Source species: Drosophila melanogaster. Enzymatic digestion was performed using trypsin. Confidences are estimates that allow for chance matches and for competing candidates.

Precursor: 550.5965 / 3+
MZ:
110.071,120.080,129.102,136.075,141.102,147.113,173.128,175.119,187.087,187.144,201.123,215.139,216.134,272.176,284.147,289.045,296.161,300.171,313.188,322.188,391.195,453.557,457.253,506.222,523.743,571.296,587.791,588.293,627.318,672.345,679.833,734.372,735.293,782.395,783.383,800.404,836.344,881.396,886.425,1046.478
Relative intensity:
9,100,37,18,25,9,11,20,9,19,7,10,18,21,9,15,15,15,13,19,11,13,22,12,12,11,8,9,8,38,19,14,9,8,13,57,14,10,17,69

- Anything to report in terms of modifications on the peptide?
  None to report.

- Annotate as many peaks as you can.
  y1 175.119, y3 391.195, y4 506.222, y6 735.293, y7 836.344, y9 1046.478, y9^2 523.743, y10^2 587.791, y12^2 679.833, y12^3 453.557, internal-PSK 313.188, imm F 120.080, y10^2+i 588.293

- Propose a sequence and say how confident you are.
  SGFPSKPITNDDTDR
Estimated confidence: 0.99